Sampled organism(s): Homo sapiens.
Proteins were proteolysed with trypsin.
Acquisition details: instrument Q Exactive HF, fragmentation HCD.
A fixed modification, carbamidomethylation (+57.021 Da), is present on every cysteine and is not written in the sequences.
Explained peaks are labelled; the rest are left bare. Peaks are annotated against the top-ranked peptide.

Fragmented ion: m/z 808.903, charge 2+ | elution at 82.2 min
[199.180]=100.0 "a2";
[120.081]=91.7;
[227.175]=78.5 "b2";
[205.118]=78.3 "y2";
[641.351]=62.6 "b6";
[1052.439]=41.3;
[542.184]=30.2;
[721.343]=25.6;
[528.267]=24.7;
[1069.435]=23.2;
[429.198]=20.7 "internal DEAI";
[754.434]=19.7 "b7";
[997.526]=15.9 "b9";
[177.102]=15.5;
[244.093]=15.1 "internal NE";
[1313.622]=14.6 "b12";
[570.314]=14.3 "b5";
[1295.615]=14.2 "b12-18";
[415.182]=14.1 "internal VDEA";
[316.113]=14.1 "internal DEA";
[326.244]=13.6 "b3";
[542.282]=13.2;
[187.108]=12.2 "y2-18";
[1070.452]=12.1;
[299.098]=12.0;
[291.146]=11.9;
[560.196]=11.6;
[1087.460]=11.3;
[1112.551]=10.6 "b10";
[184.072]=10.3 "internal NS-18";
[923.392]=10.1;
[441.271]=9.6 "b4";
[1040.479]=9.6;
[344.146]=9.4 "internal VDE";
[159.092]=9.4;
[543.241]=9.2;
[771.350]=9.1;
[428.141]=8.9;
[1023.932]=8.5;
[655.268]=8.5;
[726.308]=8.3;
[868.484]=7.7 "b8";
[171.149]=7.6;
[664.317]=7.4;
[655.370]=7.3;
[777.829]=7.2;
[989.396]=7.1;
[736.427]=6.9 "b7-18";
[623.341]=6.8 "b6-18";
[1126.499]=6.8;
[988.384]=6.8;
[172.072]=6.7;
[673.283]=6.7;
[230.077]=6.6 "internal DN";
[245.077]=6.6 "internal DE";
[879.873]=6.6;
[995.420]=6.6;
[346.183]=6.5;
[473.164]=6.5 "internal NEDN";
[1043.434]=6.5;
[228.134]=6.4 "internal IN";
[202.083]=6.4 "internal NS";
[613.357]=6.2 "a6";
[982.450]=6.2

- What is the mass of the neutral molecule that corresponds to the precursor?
  1615.791 Da. Working: subtract the proton mass 1.00728 from the m/z, then multiply by 2.

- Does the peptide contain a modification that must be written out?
  The answer is no.

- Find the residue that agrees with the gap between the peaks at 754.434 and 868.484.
  The gap amounts to 114.050; the matching residue is asparagine (N) at residue mass 114.043.

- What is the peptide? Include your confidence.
  LIVDEAINEDNSVVS - confident, 99%

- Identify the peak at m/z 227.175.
  m/z 227.175 = b2; the first 2 residues (LI), charge 1+.